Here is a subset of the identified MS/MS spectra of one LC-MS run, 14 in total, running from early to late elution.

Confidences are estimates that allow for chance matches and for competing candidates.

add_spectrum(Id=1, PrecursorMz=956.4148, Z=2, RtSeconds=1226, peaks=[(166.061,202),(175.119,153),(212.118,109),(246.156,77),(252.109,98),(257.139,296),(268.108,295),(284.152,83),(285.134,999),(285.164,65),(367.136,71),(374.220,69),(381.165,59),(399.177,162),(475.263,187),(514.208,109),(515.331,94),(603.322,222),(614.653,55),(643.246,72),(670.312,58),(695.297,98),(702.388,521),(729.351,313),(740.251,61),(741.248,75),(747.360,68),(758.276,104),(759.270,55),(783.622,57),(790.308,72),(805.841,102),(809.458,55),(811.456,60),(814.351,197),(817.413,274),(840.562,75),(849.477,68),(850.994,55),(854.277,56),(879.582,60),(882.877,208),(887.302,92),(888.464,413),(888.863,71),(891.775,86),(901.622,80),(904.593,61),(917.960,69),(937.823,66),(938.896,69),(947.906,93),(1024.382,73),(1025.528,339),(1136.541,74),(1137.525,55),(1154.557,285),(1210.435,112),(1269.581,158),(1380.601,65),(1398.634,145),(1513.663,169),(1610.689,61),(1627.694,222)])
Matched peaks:
* 175.119 = y1
* 246.156 = y2
* 374.220 = y3
* 475.263 = y4
* 603.322 = y5
* 702.388 = y6
* 817.413 = y7
* 888.464 = y8
* 1025.528 = y9
* 1154.557 = y10
* 1269.581 = y11
* 1398.634 = y12
* 1513.663 = y13
* 1627.694 = y14
* 814.351 = y14++
* 882.877 = y15++
* 285.134 = b2
* 399.177 = b3
* 514.208 = b4
* 643.246 = b5
* 758.276 = b6
* 1024.382 = b8
* 1210.435 = b10
* 1136.541 = y10-H2O
* 1137.525 = y10-NH3
* 1380.601 = y12-H2O
* 1610.689 = y14-NH3
* 805.841 = y14-NH3++
* 381.165 = b3-H2O
* 741.248 = b6-NH3
* 257.139 = a2
* 947.906 = parent-NH3++
* 252.109 = HN internal
* 367.136 = HND internal
First choice: FHNDEDEHADVQTQAR (confident)

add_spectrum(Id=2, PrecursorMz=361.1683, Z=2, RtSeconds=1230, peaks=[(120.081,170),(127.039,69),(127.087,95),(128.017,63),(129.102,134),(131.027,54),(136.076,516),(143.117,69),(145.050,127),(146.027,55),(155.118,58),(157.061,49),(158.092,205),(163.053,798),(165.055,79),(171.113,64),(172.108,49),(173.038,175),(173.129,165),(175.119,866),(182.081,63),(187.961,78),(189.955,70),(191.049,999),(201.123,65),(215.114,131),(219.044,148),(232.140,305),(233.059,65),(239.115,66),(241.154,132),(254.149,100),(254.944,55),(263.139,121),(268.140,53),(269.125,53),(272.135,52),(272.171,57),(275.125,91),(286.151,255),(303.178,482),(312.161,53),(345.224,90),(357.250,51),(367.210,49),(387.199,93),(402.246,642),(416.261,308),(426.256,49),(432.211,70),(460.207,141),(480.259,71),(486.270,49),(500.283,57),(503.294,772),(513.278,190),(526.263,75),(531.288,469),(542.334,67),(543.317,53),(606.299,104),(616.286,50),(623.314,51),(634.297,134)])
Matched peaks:
* 175.119 = y1
* 232.140 = y2
* 345.224 = y3
* 402.246 = y4
* 531.288 = y5
* 634.297 = y6
* 191.049 = b2
* 158.092 = y1-NH3
* 215.114 = y2-NH3
* 513.278 = y5-H2O
* 616.286 = y6-H2O
* 173.038 = b2-H2O
* 163.053 = a2
* 143.117 = GL-CO internal
* 171.113 = GL internal
* 233.059 = CE internal
First choice: SCEGLGR (fairly confident)

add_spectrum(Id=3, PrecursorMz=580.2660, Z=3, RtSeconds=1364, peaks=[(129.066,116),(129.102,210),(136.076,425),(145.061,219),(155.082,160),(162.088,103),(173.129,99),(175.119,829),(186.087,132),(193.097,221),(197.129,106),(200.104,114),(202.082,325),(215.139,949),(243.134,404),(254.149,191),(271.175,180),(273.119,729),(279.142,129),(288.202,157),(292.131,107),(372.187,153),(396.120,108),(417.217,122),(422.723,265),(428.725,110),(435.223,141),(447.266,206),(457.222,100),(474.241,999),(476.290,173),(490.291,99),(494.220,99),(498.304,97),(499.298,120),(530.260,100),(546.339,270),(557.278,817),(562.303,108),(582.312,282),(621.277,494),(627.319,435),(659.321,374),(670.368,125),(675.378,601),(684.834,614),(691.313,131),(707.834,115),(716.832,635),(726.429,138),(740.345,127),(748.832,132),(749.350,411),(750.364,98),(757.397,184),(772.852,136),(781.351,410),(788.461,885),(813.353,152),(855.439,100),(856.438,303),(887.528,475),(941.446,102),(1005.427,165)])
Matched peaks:
* 175.119 = y1
* 417.217 = y4
* 474.241 = y5
* 621.277 = y6
* 691.313 = y12++
* 748.832 = y13++
* 813.353 = y14++
* 243.134 = b2
* 1005.427 = b8
* 557.278 = y6-CH4SO
* 757.397 = y8-CH4SO
* 659.321 = y12-CH4SO++
* 716.832 = y13-CH4SO++
* 781.351 = y14-CH4SO++
* 215.139 = a2
First choice: LEDM(+15.99)REQSLM(+15.99)GGGQR (confident)
Further peaks fit a co-eluting peptide: SGQVLEVSGKR (2+), giving b2 145.061, b3 273.119, b4 372.187, y4 447.266, y5 546.339, y6 675.378, y7 788.461, y8 887.528

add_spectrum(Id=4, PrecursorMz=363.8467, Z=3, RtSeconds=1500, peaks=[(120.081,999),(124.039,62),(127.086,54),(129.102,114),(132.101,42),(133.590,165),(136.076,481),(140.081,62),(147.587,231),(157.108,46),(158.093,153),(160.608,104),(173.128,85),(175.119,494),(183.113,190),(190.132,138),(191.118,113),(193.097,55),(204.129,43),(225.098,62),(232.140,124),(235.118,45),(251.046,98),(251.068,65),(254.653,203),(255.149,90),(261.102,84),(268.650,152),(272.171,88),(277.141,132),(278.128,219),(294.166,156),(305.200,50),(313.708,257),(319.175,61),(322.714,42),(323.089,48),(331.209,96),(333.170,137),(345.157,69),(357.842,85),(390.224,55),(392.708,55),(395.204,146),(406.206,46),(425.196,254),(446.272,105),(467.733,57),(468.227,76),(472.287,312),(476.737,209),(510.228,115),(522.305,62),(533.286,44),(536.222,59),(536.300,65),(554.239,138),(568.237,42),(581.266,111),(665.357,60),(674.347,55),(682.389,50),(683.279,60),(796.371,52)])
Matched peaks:
* 175.119 = y1
* 278.128 = y2
* 425.196 = y3
* 554.239 = y4
* 683.279 = y5
* 796.371 = y6
* 476.737 = y7++
* 294.166 = b2
* 147.587 = b2++
* 204.129 = b3++
* 268.650 = b4++
* 333.170 = b5++
* 157.108 = y1-H2O
* 158.093 = y1-NH3
* 261.102 = y2-NH3
* 467.733 = y7-H2O++
* 468.227 = y7-NH3++
* 277.141 = b2-NH3
* 390.224 = b3-NH3
* 357.842 = parent-H2O+++
* 120.081 = imm(F)
First choice: HRLEEFCR (fairly confident)

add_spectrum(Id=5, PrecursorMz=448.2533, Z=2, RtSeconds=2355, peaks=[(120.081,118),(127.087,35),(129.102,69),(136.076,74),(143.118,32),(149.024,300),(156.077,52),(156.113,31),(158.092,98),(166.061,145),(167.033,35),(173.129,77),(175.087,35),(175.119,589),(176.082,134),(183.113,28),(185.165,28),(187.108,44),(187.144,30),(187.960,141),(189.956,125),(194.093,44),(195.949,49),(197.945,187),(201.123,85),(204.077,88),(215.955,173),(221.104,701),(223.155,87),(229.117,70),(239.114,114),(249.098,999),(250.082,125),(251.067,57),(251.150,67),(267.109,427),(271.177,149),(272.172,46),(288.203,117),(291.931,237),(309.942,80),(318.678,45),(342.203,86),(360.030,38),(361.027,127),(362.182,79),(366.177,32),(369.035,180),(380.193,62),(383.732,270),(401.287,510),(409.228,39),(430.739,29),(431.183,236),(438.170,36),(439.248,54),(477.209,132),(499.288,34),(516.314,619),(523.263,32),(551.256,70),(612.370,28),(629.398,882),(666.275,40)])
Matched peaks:
* 175.119 = y1
* 288.203 = y2
* 401.287 = y3
* 516.314 = y4
* 629.398 = y5
* 383.732 = y6++
* 267.109 = b2
* 380.193 = b3
* 158.092 = y1-NH3
* 271.177 = y2-NH3
* 499.288 = y4-NH3
* 612.370 = y5-NH3
* 249.098 = b2-H2O
* 362.182 = b3-H2O
* 477.209 = b4-H2O
* 239.114 = a2
* 439.248 = parent-H2O++
* 201.123 = LD-CO internal
* 223.155 = HL-CO internal
* 229.117 = LD internal
* 251.150 = HL internal
* 342.203 = LDI internal
* 366.177 = HLD internal
First choice: EHLDILR (confident)

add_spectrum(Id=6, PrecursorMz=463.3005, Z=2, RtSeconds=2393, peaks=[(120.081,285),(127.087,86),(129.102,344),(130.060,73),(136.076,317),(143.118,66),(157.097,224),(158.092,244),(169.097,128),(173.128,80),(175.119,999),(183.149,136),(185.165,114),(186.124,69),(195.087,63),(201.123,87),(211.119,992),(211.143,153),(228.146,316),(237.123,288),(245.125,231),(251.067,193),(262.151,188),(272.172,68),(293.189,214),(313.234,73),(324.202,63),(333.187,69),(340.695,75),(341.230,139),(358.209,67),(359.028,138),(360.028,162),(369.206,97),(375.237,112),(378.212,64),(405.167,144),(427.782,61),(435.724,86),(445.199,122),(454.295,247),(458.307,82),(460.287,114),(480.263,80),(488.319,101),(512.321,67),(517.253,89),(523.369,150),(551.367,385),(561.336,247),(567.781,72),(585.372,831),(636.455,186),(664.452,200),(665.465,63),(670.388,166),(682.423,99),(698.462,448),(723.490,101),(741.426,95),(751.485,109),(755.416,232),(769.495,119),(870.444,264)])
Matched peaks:
* 175.119 = y1
* 262.151 = y2
* 375.237 = y3
* 488.319 = y4
* 585.372 = y5
* 293.189 = y5++
* 698.462 = y6
* 427.782 = y7++
* 228.146 = b2
* 341.230 = b3
* 551.367 = b5
* 664.452 = b6
* 751.485 = b7
* 158.092 = y1-NH3
* 245.125 = y2-NH3
* 358.209 = y3-NH3
* 211.119 = b2-NH3
* 324.202 = b3-NH3
* 313.234 = a3
* 523.369 = a5
* 636.455 = a6
* 723.490 = a7
* 454.295 = parent-H2O++
* 173.128 = IS-CO internal
* 183.149 = LP-CO internal
* 201.123 = IS internal
* 211.143 = LP internal
First choice: ARLPIISR (confident)

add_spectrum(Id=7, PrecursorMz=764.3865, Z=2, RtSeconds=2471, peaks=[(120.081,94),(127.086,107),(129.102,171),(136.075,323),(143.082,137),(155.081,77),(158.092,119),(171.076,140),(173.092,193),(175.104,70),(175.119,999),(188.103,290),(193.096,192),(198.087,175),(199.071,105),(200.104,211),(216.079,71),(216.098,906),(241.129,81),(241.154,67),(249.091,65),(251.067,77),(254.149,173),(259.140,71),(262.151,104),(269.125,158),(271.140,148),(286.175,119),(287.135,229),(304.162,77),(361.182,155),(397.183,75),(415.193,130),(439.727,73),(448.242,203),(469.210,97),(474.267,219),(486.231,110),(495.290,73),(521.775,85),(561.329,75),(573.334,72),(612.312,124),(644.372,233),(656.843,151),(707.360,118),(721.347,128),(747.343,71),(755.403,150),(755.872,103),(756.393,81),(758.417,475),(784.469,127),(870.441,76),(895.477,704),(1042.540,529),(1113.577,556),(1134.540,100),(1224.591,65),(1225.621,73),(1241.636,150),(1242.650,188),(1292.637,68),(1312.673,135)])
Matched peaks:
* 175.119 = y1
* 361.182 = y3
* 474.267 = y4
* 573.334 = y5
* 644.372 = y6
* 758.417 = y7
* 895.477 = y8
* 448.242 = y8++
* 1042.540 = y9
* 521.775 = y9++
* 1113.577 = y10
* 1241.636 = y11
* 1312.673 = y12
* 656.843 = y12++
* 707.360 = y13++
* 216.098 = b2
* 287.135 = b3
* 415.193 = b4
* 486.231 = b5
* 158.092 = y1-NH3
* 439.727 = y8-NH3++
* 612.312 = y11-H2O++
* 198.087 = b2-H2O
* 199.071 = b2-NH3
* 269.125 = b3-H2O
* 397.183 = b4-H2O
* 188.103 = a2
* 259.140 = a3
* 755.872 = parent-NH3++
* 155.081 = TA-H2O internal
* 173.092 = TA internal
* 200.104 = AQ internal
* 271.140 = AQA internal
* 120.081 = imm(F)
* 1242.650 = y11 13C
First choice: NTAQAFHNAVLADR (confident)

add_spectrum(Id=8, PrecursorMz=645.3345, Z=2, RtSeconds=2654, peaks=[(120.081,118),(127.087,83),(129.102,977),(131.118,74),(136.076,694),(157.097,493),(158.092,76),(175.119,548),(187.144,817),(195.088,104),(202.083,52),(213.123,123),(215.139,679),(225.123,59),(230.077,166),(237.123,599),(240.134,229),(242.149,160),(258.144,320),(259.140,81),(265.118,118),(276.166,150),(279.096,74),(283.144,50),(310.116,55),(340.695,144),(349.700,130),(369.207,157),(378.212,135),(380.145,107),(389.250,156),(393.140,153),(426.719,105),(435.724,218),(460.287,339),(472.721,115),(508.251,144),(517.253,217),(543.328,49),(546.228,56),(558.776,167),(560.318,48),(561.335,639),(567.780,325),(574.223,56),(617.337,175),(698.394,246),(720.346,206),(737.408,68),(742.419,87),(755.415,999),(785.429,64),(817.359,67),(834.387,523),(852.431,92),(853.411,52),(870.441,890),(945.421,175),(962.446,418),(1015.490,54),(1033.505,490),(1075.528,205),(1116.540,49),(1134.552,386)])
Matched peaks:
* 175.119 = y1
* 389.250 = y3
* 560.318 = y5
* 617.337 = y6
* 720.346 = y7
* 834.387 = y8
* 962.446 = y9
* 1075.528 = y10
* 215.139 = b2
* 158.092 = y1-NH3
* 817.359 = y8-NH3
* 945.421 = y9-NH3
* 472.721 = y9-H2O++
* 187.144 = a2
First choice: TLIQNCGGNTIR (fairly confident)

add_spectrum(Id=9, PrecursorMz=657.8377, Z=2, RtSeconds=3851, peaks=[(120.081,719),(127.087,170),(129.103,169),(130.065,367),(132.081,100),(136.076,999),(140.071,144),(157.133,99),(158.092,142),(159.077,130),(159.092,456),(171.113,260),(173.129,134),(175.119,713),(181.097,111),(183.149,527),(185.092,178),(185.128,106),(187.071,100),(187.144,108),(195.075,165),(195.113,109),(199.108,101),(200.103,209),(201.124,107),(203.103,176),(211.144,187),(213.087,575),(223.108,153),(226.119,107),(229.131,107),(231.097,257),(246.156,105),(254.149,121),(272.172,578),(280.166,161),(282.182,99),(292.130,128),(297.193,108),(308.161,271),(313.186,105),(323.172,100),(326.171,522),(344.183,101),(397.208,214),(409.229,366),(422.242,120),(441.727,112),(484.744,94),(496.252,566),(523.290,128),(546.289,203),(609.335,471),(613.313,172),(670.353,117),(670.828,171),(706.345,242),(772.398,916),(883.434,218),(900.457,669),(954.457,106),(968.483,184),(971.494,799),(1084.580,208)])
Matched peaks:
* 175.119 = y1
* 246.156 = y2
* 496.252 = y4
* 609.335 = y5
* 772.398 = y6
* 900.457 = y7
* 971.494 = y8
* 1084.580 = y9
* 231.097 = b2
* 344.183 = b3
* 706.345 = b6
* 158.092 = y1-NH3
* 229.131 = y2-NH3
* 883.434 = y7-NH3
* 441.727 = y7-H2O++
* 213.087 = b2-H2O
* 326.171 = b3-H2O
* 397.208 = b4-H2O
* 203.103 = a2
* 157.133 = LA-CO internal
* 173.129 = IS-CO internal
* 185.128 = LA internal
* 200.103 = AQ internal
* 201.124 = IS internal
* 292.130 = QY internal
* 313.186 = LAQ internal
* 136.076 = imm(Y)
First choice: ETLAQYISYAR (confident)

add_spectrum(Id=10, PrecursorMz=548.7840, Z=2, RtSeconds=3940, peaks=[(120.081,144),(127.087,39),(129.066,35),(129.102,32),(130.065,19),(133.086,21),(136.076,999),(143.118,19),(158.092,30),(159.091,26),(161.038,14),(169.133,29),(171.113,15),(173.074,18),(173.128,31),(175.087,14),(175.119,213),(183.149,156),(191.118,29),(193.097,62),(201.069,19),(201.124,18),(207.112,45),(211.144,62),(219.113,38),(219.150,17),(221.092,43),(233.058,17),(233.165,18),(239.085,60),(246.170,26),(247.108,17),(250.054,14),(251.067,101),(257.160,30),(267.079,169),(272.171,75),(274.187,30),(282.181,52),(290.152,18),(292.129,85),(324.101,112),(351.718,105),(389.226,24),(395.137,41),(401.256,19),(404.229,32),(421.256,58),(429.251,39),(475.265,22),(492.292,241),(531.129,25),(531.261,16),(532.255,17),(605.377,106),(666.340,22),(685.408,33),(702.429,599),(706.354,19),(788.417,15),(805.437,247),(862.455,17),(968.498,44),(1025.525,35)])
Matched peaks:
* 175.119 = y1
* 274.187 = y2
* 421.256 = y3
* 492.292 = y4
* 605.377 = y5
* 702.429 = y6
* 351.718 = y6++
* 805.437 = y7
* 968.498 = y8
* 1025.525 = y9
* 129.066 = b2
* 292.129 = b3
* 395.137 = b4
* 158.092 = y1-NH3
* 257.160 = y2-NH3
* 404.229 = y3-NH3
* 475.265 = y4-NH3
* 685.408 = y6-NH3
* 788.417 = y7-NH3
* 173.074 = CP-CO internal
* 183.149 = PI-CO internal
* 191.118 = AF-CO internal
* 193.097 = GY-CO internal
* 201.069 = CP internal
* 211.144 = PI internal
* 219.113 = AF internal
* 221.092 = GY internal
* 239.085 = YC-CO internal
* 267.079 = YC internal
* 282.181 = PIA internal
* 324.101 = GYC internal
* 429.251 = PIAF internal
* 120.081 = imm(F)
* 136.076 = imm(Y)
First choice: AGYCPIAFVR (fairly confident)

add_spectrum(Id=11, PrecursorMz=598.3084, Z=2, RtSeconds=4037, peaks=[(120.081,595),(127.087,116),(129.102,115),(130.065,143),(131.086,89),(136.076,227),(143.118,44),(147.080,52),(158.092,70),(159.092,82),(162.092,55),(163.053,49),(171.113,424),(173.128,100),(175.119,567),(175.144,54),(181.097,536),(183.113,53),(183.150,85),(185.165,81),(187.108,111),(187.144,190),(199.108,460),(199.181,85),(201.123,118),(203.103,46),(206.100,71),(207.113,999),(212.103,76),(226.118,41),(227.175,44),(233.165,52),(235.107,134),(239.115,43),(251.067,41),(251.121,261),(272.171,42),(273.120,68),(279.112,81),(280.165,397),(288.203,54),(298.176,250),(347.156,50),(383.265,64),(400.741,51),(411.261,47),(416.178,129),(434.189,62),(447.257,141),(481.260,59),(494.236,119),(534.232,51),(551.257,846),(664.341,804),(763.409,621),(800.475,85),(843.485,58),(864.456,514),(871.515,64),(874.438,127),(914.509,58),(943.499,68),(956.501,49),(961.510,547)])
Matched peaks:
* 175.119 = y1
* 494.236 = y4
* 551.257 = y5
* 664.341 = y6
* 763.409 = y7
* 864.456 = y8
* 961.510 = y9
* 481.260 = y9++
* 235.107 = b2
* 158.092 = y1-NH3
* 273.120 = y2-NH3
* 534.232 = y5-NH3
* 943.499 = y9-H2O
* 207.113 = a2
* 143.118 = IG-CO internal
* 171.113 = IG internal
* 173.128 = TV-CO internal
* 181.097 = PT-H2O internal
* 183.113 = TV-H2O internal
* 199.108 = PT internal
* 201.123 = TV internal
* 280.165 = PTV-H2O internal
* 298.176 = PTV internal
* 411.261 = PTVI internal
* 120.081 = imm(F)
First choice: SFPTVIGGFDR (confident)

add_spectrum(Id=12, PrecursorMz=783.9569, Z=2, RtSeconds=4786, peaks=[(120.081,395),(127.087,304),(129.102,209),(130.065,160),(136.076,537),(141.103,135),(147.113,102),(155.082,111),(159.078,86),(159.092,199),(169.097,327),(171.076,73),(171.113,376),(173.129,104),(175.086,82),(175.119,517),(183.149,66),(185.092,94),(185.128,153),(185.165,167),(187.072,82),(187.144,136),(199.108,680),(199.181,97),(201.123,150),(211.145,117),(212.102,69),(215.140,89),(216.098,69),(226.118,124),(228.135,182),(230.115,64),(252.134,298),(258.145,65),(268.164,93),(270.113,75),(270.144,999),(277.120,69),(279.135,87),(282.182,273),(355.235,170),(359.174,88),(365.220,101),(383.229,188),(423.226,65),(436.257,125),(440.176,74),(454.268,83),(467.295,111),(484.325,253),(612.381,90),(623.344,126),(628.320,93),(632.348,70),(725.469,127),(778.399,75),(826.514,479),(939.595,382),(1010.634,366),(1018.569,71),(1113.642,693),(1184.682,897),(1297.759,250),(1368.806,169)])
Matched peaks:
* 175.119 = y1
* 484.325 = y4
* 612.381 = y5
* 725.469 = y6
* 826.514 = y7
* 939.595 = y8
* 1010.634 = y9
* 1113.642 = y10
* 1184.682 = y11
* 1297.759 = y12
* 1368.806 = y13
* 199.108 = b2
* 270.144 = b3
* 383.229 = b4
* 454.268 = b5
* 628.320 = b7
* 467.295 = y4-NH3
* 252.134 = b3-H2O
* 365.220 = b4-H2O
* 436.257 = b5-H2O
* 171.113 = a2
* 355.235 = a4
* 141.103 = PA-CO internal
* 169.097 = PA internal
* 183.149 = PL-CO internal
* 185.128 = AL internal
* 187.144 = IT-CO internal
* 211.145 = PL internal
* 215.140 = IT internal
* 226.118 = QP internal
* 282.182 = PAL internal
* 359.174 = ALAC internal
First choice: TPALACAITLQPLVR (fairly confident)

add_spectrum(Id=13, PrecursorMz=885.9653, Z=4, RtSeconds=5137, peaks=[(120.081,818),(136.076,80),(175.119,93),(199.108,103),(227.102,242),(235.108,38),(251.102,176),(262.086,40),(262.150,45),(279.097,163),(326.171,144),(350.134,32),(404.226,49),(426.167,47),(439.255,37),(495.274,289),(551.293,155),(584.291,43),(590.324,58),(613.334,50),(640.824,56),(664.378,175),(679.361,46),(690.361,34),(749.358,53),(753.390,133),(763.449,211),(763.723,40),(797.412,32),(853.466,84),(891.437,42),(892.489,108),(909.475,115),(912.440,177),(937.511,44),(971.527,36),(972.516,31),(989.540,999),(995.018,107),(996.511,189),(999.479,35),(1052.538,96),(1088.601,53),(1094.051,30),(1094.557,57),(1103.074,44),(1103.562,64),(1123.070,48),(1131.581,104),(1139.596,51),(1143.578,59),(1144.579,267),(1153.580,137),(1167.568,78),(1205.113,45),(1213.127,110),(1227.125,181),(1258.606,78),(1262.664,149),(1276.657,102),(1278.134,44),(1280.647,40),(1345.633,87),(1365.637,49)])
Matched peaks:
* 175.119 = y1
* 404.226 = y3
* 551.293 = y4
* 664.378 = y5
* 763.449 = y6
* 892.489 = y7
* 989.540 = y8
* 495.274 = y8++
* 1088.601 = y9
* 996.511 = y17++
* 613.334 = b5
* 797.412 = b7
* 912.440 = b8
* 999.479 = b9
* 1167.568 = b11
* 584.291 = b11++
* 1280.647 = b12
* 640.824 = b12++
* 690.361 = b13++
* 853.466 = b16++
* 937.511 = b18++
* 995.018 = b19++
* 1052.538 = b20++
* 1103.074 = b21++
* 1153.580 = b22++
* 1227.125 = b23++
* 1276.657 = b24++
* 971.527 = y8-H2O
* 972.516 = y8-NH3
* 1262.664 = y23-H2O++
* 1094.051 = b21-H2O++
* 1094.557 = b21-NH3++
* 1144.579 = b22-H2O++
* 199.108 = PE-CO internal
* 227.102 = PE internal
* 326.171 = VPE internal
* 439.255 = PEVL internal
* 120.081 = imm(F)
First choice: DDILRPSDSPALVAVRPADDTTFVPEVLFTQR (confident)

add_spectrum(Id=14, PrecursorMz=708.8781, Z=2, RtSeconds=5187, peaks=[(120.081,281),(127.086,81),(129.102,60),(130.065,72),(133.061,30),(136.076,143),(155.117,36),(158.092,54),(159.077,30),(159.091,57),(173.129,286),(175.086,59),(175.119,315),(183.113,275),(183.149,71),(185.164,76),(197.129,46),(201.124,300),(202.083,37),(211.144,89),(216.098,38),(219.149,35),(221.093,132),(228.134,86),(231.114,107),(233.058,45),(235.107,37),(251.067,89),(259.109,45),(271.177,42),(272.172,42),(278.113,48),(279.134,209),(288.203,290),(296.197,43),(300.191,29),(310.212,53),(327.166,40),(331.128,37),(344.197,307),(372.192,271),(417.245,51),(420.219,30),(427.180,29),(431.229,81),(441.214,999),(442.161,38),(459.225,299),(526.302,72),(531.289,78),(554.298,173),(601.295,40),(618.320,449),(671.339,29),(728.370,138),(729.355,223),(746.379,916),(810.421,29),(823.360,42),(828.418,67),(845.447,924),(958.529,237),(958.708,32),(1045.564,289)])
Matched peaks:
* 175.119 = y1
* 288.203 = y2
* 417.245 = y3
* 531.289 = y4
* 618.320 = y5
* 746.379 = y6
* 845.447 = y7
* 958.529 = y8
* 1045.564 = y9
* 259.109 = b2
* 372.192 = b3
* 459.225 = b4
* 158.092 = y1-NH3
* 271.177 = y2-NH3
* 601.295 = y5-NH3
* 728.370 = y6-H2O
* 729.355 = y6-NH3
* 828.418 = y7-NH3
* 441.214 = b4-H2O
* 554.298 = b5-H2O
* 231.114 = a2
* 344.197 = a3
* 431.229 = a4
* 173.129 = IS-CO internal
* 183.113 = IS-H2O internal
* 201.124 = IS internal
* 202.083 = SN internal
* 216.098 = QS internal
* 228.134 = VQ internal
* 300.191 = SLV internal
* 120.081 = imm(F)
First choice: (-17.03)-QFISLVQSNELR (confident)

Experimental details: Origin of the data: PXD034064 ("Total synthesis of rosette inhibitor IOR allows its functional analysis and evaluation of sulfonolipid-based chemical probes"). The protease used was trypsin.